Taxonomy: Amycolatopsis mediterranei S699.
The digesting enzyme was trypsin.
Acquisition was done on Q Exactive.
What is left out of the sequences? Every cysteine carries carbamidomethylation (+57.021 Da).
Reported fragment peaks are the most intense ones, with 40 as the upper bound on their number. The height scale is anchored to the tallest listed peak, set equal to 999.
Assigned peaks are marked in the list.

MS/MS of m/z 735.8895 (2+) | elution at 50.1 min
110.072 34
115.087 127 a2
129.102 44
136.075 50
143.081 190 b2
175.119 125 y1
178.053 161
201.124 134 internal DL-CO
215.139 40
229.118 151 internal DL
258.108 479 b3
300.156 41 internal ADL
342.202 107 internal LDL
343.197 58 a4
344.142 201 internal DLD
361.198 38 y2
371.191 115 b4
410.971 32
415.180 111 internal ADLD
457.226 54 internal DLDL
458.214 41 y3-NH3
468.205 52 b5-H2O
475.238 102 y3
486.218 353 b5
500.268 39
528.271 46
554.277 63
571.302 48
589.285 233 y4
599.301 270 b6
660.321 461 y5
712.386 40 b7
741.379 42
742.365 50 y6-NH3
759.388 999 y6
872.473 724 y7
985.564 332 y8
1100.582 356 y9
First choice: AADLDLIVANNWR
Chance of being right: 99%
Mods: none
Calculated mass: 1469.7627 Da
Precursor error: +1.2 ppm
Intensity explained: 91%
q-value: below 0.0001
From protein: Methionyl-tRNA formyltransferase (RAM_25660, A0A9R0NZR5)
Residues: 75-87
Species: Amycolatopsis mediterranei
Residues the ladder does not order: none